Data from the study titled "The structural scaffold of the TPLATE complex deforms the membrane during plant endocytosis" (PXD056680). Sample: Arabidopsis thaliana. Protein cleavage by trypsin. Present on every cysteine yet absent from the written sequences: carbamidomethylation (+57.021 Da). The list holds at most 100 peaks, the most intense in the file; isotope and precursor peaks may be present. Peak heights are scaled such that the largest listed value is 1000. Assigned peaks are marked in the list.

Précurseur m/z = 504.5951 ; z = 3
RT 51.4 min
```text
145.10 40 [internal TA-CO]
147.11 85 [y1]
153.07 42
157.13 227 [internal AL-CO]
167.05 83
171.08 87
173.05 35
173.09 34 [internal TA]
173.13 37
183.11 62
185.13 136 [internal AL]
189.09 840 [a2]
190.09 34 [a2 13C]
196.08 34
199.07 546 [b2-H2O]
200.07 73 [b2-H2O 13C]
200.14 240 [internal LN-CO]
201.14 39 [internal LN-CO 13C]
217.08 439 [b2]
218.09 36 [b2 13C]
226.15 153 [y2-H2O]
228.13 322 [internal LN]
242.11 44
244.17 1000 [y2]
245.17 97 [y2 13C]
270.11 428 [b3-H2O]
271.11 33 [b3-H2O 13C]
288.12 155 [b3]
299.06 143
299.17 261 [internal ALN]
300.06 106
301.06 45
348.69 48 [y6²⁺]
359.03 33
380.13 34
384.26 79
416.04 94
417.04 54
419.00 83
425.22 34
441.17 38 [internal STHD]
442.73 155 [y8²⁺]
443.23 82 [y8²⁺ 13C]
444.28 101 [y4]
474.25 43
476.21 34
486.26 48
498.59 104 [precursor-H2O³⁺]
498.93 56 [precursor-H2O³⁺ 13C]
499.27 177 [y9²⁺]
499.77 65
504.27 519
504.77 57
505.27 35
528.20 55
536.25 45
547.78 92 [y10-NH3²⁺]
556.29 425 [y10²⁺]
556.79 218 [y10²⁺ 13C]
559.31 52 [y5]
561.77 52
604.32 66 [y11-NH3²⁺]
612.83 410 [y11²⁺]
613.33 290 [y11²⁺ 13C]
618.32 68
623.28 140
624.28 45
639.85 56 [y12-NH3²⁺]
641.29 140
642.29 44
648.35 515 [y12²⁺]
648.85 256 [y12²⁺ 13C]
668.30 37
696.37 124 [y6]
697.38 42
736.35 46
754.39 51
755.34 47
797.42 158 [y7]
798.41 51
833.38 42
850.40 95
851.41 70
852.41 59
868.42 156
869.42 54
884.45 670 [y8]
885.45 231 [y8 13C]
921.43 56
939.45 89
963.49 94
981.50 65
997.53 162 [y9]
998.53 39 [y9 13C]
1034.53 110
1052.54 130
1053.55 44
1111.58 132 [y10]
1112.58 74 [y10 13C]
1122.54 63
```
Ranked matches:
* DTALNISTHDSIPK: 99%
Theoretical neutral mass: 1510.7627 Da